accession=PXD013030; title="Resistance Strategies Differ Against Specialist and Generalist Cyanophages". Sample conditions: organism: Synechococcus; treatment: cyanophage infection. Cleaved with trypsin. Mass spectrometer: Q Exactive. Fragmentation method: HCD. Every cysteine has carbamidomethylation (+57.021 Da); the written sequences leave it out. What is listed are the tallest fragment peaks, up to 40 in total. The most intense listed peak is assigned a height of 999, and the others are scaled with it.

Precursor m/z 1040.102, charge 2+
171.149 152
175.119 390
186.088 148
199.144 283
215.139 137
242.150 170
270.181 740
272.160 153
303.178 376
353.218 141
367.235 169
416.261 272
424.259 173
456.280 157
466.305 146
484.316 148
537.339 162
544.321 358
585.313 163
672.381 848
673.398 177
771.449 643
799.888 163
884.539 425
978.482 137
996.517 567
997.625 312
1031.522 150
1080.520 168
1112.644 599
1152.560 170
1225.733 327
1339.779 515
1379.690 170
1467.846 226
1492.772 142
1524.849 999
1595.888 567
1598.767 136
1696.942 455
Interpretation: VVALTAGQNLDLLVQQIQR 99%
Chemical formula: C91H159N27O28 | Explained intensity: 76% | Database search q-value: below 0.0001 | Neutral mass: 2078.189 Da | Residues whose order the peaks leave open: none
Fragment ions:
171.149 152 a2
175.119 390 y1
186.088 148 internal GQ
199.144 283 b2
215.139 137 internal LT
242.150 170 internal QI
270.181 740 b3
272.160 153 none
303.178 376 y2
353.218 141 none
367.235 169 none
416.261 272 y3
424.259 173 none
456.280 157 none
466.305 146 b5-H2O
484.316 148 b5
537.339 162 b6-H2O
544.321 358 y4
585.313 163 none
672.381 848 y5
673.398 177 none
771.449 643 y6
799.888 163 none
884.539 425 y7
978.482 137 none
996.517 567 none
997.625 312 y8
1031.522 150 none
1080.520 168 none
1112.644 599 y9
1152.560 170 none
1225.733 327 y10
1339.779 515 y11
1379.690 170 none
1467.846 226 y12
1492.772 142 none
1524.849 999 y13
1595.888 567 y14
1598.767 136 none
1696.942 455 y15